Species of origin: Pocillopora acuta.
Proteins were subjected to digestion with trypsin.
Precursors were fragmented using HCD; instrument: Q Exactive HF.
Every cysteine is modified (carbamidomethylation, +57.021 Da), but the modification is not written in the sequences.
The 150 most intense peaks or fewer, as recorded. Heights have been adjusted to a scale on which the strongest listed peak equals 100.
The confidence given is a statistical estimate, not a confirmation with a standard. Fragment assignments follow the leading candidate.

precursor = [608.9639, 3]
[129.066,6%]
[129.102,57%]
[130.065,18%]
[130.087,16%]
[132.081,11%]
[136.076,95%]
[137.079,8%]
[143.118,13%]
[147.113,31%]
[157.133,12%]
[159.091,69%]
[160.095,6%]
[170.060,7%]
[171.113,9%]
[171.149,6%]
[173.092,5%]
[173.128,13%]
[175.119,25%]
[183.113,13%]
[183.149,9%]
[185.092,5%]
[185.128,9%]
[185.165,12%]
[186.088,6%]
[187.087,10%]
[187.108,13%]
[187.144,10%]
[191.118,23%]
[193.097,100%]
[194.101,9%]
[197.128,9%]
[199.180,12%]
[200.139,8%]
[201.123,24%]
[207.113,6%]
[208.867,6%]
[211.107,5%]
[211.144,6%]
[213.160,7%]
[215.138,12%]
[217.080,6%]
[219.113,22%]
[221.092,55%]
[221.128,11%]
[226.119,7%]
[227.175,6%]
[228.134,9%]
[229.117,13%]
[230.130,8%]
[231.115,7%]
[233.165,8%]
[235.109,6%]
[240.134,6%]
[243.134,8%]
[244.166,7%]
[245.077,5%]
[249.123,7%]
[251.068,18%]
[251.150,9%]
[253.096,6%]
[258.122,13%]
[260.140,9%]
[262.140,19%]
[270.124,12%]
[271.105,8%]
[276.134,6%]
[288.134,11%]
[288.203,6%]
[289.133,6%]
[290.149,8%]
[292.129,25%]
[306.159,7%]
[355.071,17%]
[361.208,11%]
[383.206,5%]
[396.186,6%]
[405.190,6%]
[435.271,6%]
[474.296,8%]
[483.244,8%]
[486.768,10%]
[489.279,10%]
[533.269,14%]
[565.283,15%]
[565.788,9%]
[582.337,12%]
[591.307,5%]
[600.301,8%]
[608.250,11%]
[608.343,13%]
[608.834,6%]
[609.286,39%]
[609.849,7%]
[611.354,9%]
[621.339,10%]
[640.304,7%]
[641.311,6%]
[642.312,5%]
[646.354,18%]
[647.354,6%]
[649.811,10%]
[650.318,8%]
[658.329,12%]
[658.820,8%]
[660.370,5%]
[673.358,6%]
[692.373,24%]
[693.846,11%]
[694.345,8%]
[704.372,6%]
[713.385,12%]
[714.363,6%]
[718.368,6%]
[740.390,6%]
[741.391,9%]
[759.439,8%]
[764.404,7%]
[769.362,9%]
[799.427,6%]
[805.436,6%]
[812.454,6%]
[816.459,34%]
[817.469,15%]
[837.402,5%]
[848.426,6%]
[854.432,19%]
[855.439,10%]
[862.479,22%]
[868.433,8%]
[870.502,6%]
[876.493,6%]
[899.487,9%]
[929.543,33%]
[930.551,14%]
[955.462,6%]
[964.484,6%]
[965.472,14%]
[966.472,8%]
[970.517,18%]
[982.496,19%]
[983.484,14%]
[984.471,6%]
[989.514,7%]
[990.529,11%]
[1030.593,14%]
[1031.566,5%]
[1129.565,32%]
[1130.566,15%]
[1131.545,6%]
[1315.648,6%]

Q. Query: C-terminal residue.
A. Lysine, written K.

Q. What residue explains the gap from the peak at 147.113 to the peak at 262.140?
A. The interval measures 115.027 and matches aspartate (D), residue mass 115.027.

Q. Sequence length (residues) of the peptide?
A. Residues: 15.

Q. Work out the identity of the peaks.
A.
| m/z | ion |
|---|---|
| 147.113 | y1 |
| 262.140 | y2 |
| 361.208 | y3 |
| 474.296 | y4 |
| 611.354 | y5 |
| 740.390 | y6 |
| 854.432 | y7 |
| 982.496 | y8 |
| 1129.565 | y9 |
| 565.283 | y9++ |
| 1315.648 | y10 |
| 658.329 | y10++ |
| 693.846 | y11++ |
| 221.092 | b2 |
| 292.129 | b3 |
| 129.102 | y1-H2O |
| 130.087 | y1-NH3 |
| 837.402 | y7-NH3 |
| 964.484 | y8-H2O |
| 965.472 | y8-NH3 |
| 483.244 | y8-NH3++ |
| 649.811 | y10-NH3++ |
| 193.097 | a2 |
| 290.149 | AFA internal |
| 405.190 | FAW internal |
| 136.076 | Y immonium |
| 159.091 | W immonium |
| 137.079 | Y immonium M+1 |
| 160.095 | W immonium M+1 |
| 194.101 | a2 M+1 |
| 565.788 | y9++ M+1 |
| 650.318 | y10-NH3++ M+1 |
| 694.345 | y11++ M+1 |
| 855.439 | y7 M+1 |
| 966.472 | y8-NH3 M+1 |
| 1130.566 | y9 M+1 |

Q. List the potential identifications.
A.
  GYAFAWFQNEHIVDK (confidence 99%)
Looks chimeric with: EVQGLAADFLR, 2+, precursor 609.82. Ions: y1 175.119, b2 229.117, y2 288.203, y3 435.271, y5 621.339, y6 692.373, y8 862.479